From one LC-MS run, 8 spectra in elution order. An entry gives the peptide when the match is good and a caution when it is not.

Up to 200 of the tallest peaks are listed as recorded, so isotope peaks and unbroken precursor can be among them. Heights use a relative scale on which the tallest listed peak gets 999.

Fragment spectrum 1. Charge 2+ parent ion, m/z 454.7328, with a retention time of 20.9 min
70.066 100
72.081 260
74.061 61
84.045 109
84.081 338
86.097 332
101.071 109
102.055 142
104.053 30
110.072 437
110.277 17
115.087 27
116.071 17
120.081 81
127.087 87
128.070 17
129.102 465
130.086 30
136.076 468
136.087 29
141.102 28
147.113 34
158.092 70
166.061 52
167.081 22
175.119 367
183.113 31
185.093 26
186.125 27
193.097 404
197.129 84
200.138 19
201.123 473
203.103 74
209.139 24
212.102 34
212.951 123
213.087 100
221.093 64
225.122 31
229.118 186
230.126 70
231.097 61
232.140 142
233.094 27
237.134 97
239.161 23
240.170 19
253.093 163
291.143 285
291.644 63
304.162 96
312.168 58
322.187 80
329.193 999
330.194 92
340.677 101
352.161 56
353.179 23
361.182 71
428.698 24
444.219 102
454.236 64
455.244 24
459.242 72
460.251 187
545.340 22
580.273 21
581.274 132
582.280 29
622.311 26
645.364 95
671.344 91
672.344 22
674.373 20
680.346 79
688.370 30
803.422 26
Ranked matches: {"DIVHDPGR": "confident, 99%"}
Assigned peaks:
mz,ion
70.066,immonium P
72.081,immonium V
86.097,immonium L/I
110.072,immonium H
158.092,y1-NH3
175.119,y1
185.093,int. DP-CO
201.123,a2
209.139,int. VH-CO
213.087,int. DP
229.118,b2
232.140,y2
237.134,int. VH
253.093,int. HD
291.143,y5++
291.644,y5++ M+1
312.168,y3-NH3
329.193,y3
330.194,y3 M+1
340.677,y6++
352.161,int. VHD
444.219,y4
580.273,b5
581.274,y5
582.280,y5 M+1
680.346,y6

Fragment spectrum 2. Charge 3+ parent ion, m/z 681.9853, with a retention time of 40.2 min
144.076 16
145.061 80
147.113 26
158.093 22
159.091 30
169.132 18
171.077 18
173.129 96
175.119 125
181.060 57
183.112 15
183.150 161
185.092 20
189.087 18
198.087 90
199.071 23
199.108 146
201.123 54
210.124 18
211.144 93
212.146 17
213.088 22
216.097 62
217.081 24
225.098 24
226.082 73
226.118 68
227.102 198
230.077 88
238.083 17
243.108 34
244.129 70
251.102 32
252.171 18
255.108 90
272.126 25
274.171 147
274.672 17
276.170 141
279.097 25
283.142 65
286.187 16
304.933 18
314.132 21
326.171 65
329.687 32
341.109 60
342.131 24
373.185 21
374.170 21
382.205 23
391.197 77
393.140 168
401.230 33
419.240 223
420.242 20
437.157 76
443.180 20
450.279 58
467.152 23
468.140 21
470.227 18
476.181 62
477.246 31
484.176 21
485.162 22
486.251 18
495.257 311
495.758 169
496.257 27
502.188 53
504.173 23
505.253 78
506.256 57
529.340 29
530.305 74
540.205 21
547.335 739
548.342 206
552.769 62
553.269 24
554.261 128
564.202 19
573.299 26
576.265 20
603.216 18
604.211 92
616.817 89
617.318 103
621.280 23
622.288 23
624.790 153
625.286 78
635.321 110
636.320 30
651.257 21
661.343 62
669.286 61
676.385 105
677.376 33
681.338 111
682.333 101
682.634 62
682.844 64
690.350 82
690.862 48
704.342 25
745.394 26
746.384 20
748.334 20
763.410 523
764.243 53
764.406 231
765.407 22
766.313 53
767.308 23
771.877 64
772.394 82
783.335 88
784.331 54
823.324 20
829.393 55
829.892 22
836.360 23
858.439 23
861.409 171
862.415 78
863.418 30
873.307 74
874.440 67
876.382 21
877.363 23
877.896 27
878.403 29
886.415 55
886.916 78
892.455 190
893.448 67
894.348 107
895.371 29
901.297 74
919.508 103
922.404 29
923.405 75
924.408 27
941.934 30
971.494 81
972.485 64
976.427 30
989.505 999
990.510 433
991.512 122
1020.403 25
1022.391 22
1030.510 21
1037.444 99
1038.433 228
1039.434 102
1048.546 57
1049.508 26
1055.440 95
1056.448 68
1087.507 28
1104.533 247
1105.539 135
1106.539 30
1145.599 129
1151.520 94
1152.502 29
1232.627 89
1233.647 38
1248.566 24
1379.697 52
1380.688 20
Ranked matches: {"GSQNDYFKDPESEPFRK": "confident, 99%"}
Assigned peaks:
mz,ion
145.061,b2
147.113,y1
185.092,int. DP-CO
189.087,int. ES-CO
198.087,int. SQ-H2O
199.071,int. ES-H2O
199.108,int. PE-CO
213.088,int. DP
216.097,int. SQ
217.081,int. ES
227.102,int. PE
230.077,int. ND
243.108,int. QN
244.129,int. KD
251.102,int. DY-CO
255.108,b3-H2O
274.171,y4++
274.672,y4++ M+1
276.170,int. FK
279.097,int. DY
286.187,y2-NH3
314.132,int. PES
329.687,y5-H2O++
342.131,int. DPE
374.170,int. EPF
382.205,y6++
391.197,int. FKD
393.140,int. NDY
401.230,int. PFR
443.180,int. PESE
450.279,y3
470.227,int. KDPE
484.176,b5-H2O
485.162,b5-NH3
486.251,y8-H2O++
495.257,y8++
495.758,y8++ M+1
496.257,y8++ M+2
502.188,b5
530.305,y4-NH3
540.205,int. NDYF
547.335,y4
548.342,y4 M+1
552.769,y9++
553.269,y9++ M+1
554.261,int. DYFK
616.817,y10++
617.318,y10++ M+1
676.385,y5
690.350,y11++
745.394,y6-H2O
746.384,y6-NH3
763.410,y6
771.877,y12++
829.393,y13++
829.892,y13++ M+1
874.440,y7-H2O
877.896,y14-NH3++
878.403,y14-NH3++ M+1
886.415,y14++
886.916,y14++ M+1
892.455,y7
922.404,b8-H2O
941.934,y15-NH3++
971.494,y8-H2O
972.485,y8-NH3
989.505,y8
990.510,y8 M+1
991.512,y8 M+2
1055.440,b9
1056.448,b9 M+1
1087.507,y9-NH3
1104.533,y9
1105.539,y9 M+1
1106.539,y9 M+2
1152.502,b10
1232.627,y10
1379.697,y11
1380.688,y11 M+1

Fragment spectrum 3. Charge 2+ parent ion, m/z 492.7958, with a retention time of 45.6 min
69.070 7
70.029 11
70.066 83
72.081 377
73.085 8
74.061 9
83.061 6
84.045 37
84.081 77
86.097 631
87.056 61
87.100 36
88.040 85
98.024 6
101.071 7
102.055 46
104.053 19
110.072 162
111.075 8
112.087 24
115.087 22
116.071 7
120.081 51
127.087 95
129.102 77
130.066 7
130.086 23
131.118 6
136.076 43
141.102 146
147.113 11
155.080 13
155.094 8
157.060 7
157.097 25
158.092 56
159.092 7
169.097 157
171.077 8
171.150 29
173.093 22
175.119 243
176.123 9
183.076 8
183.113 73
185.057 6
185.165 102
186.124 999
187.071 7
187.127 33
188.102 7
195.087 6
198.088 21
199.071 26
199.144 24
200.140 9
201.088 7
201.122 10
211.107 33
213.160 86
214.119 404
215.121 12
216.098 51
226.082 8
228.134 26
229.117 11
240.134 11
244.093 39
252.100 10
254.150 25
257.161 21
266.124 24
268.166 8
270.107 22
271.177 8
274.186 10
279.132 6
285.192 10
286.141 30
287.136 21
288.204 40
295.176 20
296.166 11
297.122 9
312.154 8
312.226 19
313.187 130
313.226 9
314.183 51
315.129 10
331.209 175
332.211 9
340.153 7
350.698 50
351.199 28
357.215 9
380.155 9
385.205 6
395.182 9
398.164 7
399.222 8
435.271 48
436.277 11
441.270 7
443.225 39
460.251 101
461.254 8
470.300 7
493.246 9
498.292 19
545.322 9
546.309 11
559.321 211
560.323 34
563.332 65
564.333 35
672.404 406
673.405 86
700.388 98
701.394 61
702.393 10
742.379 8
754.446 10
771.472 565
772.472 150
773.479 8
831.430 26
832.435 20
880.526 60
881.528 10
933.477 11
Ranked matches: {"NVVLVEGVR": "confident, 99%"}
Assigned peaks:
mz,ion
72.081,immonium V
73.085,immonium V M+1
84.045,immonium E-H2O
86.097,immonium L/I
87.056,a1
87.100,immonium L/I M+1
102.055,immonium E
112.087,immonium R-NH3
129.102,int. GV-CO
157.097,int. GV
158.092,y1-NH3
171.150,int. VV-CO
175.119,y1
176.123,y1 M+1
185.165,int. VL-CO
186.124,a2
187.071,int. EG
187.127,a2 M+1
199.144,int. VV
201.122,int. VE-CO
211.107,int. VE-H2O
213.160,int. VL
214.119,b2
215.121,b2 M+1
229.117,int. VE
257.161,y2-NH3
274.186,y2
285.192,a3
286.141,int. VEG
295.176,b3-H2O
312.226,int. VVL
313.187,b3
314.183,y3-NH3
331.209,y3
332.211,y3 M+1
385.205,int. VEGV
399.222,int. LVEG
441.270,int. VLVE
443.225,y4-NH3
460.251,y4
461.254,y4 M+1
559.321,y5
560.323,y5 M+1
672.404,y6
673.405,y6 M+1
754.446,y7-NH3
771.472,y7
772.472,y7 M+1
773.479,y7 M+2
Probably co-isolated: LNEANTMHQFLR (3+, m/z 491.91): b2 228.134, y2 288.204, y3 435.271, y4 563.332, y5 700.388, y6 831.430

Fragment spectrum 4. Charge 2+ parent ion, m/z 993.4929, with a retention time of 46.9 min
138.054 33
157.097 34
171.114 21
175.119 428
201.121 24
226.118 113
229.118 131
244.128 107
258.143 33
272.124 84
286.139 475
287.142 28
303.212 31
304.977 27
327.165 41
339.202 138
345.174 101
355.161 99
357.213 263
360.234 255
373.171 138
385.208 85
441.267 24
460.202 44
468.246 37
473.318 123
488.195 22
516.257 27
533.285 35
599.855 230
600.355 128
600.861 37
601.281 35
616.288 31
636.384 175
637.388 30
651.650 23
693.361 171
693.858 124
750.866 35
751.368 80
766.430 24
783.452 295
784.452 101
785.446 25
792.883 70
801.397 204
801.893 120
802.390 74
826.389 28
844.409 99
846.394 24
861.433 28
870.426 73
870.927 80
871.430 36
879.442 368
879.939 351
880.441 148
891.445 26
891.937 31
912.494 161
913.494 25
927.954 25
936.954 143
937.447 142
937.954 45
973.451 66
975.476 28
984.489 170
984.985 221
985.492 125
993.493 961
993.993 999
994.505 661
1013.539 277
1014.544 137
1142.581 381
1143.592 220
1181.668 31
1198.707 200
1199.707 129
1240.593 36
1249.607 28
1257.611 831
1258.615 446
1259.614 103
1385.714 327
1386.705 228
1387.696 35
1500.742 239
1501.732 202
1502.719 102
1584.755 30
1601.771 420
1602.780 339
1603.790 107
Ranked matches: {"IDGVTDKDETEFYLGKR": "confident, 99%"}
Assigned peaks:
mz,ion
157.097,int. GV
171.114,int. LG
175.119,y1
201.121,a2
229.118,b2
244.128,int. DK
258.143,a3
272.124,int. DGV
286.139,b3
287.142,b3 M+1
303.212,y2
327.165,int. TDK-H2O
345.174,int. TDK
355.161,int. KDE-H2O
357.213,a4
360.234,y3
373.171,int. KDE
385.208,b4
460.202,int. TDKD
468.246,b5-H2O
473.318,y4
488.195,int. DKDE
601.281,b6
636.384,y5
637.388,y5 M+1
693.361,y11++
693.858,y11++ M+1
750.866,y12++
766.430,y6-NH3
783.452,y6
784.452,y6 M+1
792.883,y13-NH3++
801.397,y13++
801.893,y13++ M+1
802.390,y13++ M+2
826.389,b8-H2O
844.409,b8
870.426,y15-H2O++
870.927,y15-H2O++ M+1
871.430,y15-H2O++ M+2
879.442,y15++
879.939,y15++ M+1
880.441,y15++ M+2
912.494,y7
913.494,y7 M+1
927.954,y16-H2O++
936.954,y16++
973.451,b9
984.489,prec-H2O++
984.985,prec-H2O++ M+1
985.492,prec-H2O++ M+2
993.493,prec++
993.993,prec++ M+1
1013.539,y8
1014.544,y8 M+1
1142.581,y9
1143.592,y9 M+1
1240.593,y10-NH3
1257.611,y10
1258.615,y10 M+1
1259.614,y10 M+2
1385.714,y11
1500.742,y12
1584.755,y13-NH3
1601.771,y13
1602.780,y13 M+1
1603.790,y13 M+2

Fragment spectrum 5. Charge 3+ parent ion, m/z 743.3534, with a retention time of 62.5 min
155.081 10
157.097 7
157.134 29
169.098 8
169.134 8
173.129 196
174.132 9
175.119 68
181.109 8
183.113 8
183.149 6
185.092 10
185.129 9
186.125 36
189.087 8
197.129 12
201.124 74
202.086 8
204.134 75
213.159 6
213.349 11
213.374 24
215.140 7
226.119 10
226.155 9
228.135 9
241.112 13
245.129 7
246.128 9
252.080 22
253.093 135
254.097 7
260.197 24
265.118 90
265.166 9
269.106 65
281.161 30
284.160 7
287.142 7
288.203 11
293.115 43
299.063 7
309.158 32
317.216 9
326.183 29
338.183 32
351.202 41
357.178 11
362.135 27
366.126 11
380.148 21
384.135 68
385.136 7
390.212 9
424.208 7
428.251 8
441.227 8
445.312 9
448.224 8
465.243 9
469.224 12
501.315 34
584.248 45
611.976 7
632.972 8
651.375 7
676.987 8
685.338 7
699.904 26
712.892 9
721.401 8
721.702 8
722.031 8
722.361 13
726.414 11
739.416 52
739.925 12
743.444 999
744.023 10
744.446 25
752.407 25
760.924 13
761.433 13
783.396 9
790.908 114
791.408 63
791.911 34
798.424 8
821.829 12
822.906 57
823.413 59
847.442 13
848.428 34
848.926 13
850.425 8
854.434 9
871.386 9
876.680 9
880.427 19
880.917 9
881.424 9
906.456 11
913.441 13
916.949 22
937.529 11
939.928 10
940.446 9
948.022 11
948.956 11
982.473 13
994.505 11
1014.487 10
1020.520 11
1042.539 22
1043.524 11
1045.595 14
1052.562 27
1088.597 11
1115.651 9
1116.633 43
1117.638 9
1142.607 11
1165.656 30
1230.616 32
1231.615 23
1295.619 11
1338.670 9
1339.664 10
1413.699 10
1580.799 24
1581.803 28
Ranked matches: {"SIMHDPM(+15.99)AMRPFLGYNFGK": "tentative, 50%", "SIMHDPMAM(+15.99)RPFLGYNFGK": "tentative, 50%"}
These differ only in where the modification sits.
Assigned peaks, taking the likeliest candidate:
mz,ion
173.129,a2
174.132,a2 M+1
183.113,b2-H2O
186.125,y2-H2O
201.124,b2
204.134,y2
351.202,y3
384.135,int. MHD
385.136,int. MHD M+1
441.227,a4
448.224,y4-NH3
465.243,y4
469.224,b4
584.248,b5
632.972,y16+++
685.338,y6
790.908,y14-CH4SO++
791.408,y14-CH4SO++ M+1
791.911,y14-CH4SO++ M+2
798.424,y7
822.906,y14++
823.413,y14++ M+1
880.427,y15++
916.949,y16-CH4SO++
939.928,y16-H2O++
940.446,y16-NH3++
948.956,y16++
982.473,y17-CH4SO++
1014.487,y17++
1042.539,y9
1580.799,y14-CH4SO
1581.803,y14-CH4SO M+1

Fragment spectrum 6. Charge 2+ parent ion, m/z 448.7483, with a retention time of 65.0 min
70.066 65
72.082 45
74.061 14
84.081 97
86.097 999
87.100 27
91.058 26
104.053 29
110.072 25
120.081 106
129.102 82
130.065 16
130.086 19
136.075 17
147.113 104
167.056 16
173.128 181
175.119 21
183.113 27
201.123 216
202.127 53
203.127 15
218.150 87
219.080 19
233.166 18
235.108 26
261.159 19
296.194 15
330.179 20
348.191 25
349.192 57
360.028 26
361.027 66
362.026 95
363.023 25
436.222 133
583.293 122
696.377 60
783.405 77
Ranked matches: {"LSLFSMAK": "confident, 99%"}
Assigned peaks:
mz,ion
84.081,immonium K-NH3
86.097,immonium L/I
87.100,immonium L/I M+1
104.053,immonium M
120.081,immonium F
129.102,y1-H2O
130.086,y1-NH3
147.113,y1
173.128,a2
183.113,b2-H2O
201.123,b2
202.127,b2 M+1
218.150,y2
219.080,int. SM
233.166,int. LF-CO
235.108,int. FS
261.159,int. LF
296.194,b3-H2O
330.179,int. SLF-H2O
348.191,int. SLF
349.192,y3
436.222,y4
583.293,y5
696.377,y6
783.405,y7

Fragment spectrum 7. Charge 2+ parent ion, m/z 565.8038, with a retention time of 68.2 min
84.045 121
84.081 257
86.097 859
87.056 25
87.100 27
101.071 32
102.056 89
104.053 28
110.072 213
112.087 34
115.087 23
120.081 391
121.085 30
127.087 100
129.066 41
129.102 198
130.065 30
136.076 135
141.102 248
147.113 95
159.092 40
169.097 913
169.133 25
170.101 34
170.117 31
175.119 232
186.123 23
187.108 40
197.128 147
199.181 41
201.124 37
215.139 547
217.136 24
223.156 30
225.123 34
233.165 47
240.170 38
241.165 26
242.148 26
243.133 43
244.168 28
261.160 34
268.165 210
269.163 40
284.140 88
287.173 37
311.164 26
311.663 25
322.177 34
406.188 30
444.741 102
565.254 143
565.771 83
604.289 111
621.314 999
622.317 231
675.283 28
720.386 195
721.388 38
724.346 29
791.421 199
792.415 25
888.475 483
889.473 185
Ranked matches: {"EIPAVPWYR": "confident, 98%"}
Assigned peaks:
mz,ion
84.045,immonium E-H2O
86.097,immonium L/I
87.100,immonium L/I M+1
102.056,a1
112.087,immonium R-NH3
136.076,immonium Y
141.102,int. PA-CO
159.092,immonium W
169.097,int. PA
169.133,int. VP-CO
170.101,int. PA M+1
175.119,y1
197.128,int. VP
215.139,a2
225.123,b2-H2O
243.133,b2
268.165,int. PAV
284.140,int. PW
311.164,y4++
322.177,b3-H2O
444.741,y7++
604.289,y4-NH3
621.314,y4
622.317,y4 M+1
720.386,y5
721.388,y5 M+1
791.421,y6
888.475,y7
889.473,y7 M+1

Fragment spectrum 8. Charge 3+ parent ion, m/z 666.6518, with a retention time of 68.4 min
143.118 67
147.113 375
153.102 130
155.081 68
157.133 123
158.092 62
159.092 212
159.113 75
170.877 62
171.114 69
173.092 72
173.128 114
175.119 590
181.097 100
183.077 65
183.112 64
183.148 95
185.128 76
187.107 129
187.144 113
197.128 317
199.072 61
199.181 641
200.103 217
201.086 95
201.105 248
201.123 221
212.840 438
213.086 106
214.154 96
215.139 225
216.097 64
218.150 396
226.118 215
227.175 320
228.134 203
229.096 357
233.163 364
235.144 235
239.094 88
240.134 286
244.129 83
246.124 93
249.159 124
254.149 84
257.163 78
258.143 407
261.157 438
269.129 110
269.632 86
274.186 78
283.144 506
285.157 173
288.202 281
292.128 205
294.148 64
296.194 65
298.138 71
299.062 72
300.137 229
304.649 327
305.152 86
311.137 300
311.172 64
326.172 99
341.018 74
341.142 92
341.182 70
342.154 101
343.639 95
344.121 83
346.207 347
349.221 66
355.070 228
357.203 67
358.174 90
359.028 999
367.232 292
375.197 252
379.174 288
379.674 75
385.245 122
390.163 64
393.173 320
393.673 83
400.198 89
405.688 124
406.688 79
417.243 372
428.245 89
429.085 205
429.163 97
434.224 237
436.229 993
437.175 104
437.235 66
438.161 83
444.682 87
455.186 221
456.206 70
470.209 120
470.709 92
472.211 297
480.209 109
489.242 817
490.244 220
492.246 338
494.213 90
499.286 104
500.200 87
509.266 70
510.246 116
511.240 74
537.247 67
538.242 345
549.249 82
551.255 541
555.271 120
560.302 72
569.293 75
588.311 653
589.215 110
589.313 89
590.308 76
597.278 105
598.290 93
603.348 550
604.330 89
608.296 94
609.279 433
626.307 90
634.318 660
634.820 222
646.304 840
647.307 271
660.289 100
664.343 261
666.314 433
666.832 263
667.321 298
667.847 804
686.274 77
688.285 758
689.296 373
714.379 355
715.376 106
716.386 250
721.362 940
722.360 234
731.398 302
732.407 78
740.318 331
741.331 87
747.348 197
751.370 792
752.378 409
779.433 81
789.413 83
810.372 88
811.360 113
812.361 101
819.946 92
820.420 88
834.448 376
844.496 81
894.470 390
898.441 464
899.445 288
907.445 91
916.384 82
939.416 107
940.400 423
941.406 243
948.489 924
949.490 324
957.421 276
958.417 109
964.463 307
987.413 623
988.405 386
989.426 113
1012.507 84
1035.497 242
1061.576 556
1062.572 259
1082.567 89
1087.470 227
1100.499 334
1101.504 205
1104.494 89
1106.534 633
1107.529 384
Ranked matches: {"GFHSC(+57.02)VPMALFYVNNNK": "confident, 99%"}
Assigned peaks:
mz,ion
147.113,y1
244.129,y2-NH3
261.157,y2
342.154,b3
358.174,y3-NH3
375.197,y3
393.173,b7++
393.673,b7++ M+1
472.211,y4-NH3
489.242,y4
490.244,y4 M+1
494.213,b9++
588.311,y5
589.215,b5
589.313,y5 M+1
660.289,a6
688.285,b6
751.370,y6
752.378,y6 M+1
898.441,y7
899.445,y7 M+1
916.384,b8
987.413,b9
1082.567,y9
1100.499,b10
1101.504,b10 M+1

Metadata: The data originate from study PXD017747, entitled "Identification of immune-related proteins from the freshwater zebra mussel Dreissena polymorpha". The sample was sourced from Dreissena polymorpha. Digestion was done with trypsin. Mass spectrometer: Q Exactive HF.